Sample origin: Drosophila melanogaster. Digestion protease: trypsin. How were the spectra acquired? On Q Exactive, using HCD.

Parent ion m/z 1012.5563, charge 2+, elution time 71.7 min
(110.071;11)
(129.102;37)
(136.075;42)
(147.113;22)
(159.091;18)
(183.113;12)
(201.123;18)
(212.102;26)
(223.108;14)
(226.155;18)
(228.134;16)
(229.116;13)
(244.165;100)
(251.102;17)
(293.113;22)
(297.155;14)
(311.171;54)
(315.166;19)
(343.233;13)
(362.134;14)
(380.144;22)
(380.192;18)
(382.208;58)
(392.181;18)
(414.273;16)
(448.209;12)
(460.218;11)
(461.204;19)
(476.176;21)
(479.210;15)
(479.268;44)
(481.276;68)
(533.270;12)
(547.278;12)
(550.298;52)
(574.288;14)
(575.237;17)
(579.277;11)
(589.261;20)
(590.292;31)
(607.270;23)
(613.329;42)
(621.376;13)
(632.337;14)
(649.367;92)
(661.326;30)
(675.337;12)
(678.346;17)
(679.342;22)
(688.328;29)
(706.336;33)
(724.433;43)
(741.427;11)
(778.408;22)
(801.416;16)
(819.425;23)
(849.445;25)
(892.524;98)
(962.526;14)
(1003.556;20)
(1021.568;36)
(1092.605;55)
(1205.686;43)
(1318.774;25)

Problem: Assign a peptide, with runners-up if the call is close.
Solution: GGLSYEVILAEPAPNVAVPK, 99%

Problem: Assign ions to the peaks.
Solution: 129.102 y1-H2O, 136.075 imm(Y), 147.113 y1, 183.113 LS-H2O internal, 201.123 LS internal, 212.102 PN internal, 223.108 SY-CO internal, 226.155 y2-H2O, 228.134 b3, 244.165 y2, 251.102 SY internal, 293.113 YE internal, 297.155 b4-H2O, 311.171 PNV internal, 315.166 b4, 343.233 y3, 362.134 SYE-H2O internal, 380.144 SYE internal, 380.192 PAPN internal, 382.208 APNV internal, 392.181 YEV internal, 414.273 y4, 460.218 b5-H2O, 479.210 SYEV internal, 481.276 PNVAV internal, 550.298 PAPNVA internal, 579.277 a6, 589.261 b6-H2O, 607.270 b6, 678.346 a7, 688.328 b7-H2O, 706.336 b7, 724.433 y7, 801.416 b8-H2O, 819.425 b8, 892.524 y9, 1021.568 y10, 1092.605 y11, 1205.686 y12, 1318.774 y13

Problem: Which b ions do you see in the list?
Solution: b3, b4, b6, b7 and b8.

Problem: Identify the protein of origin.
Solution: Stathmin, isoform D (stai, M9NEA1), residues 145 to 164 (other genes whose proteins hold it: 1).

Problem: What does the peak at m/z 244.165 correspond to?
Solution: m/z 244.165 is identified as y2, representing the last 2 residues (PK), charge 1+.

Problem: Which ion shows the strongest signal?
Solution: m/z 244.165 is labelled y2, which refers to the last 2 residues (PK), charge 1+.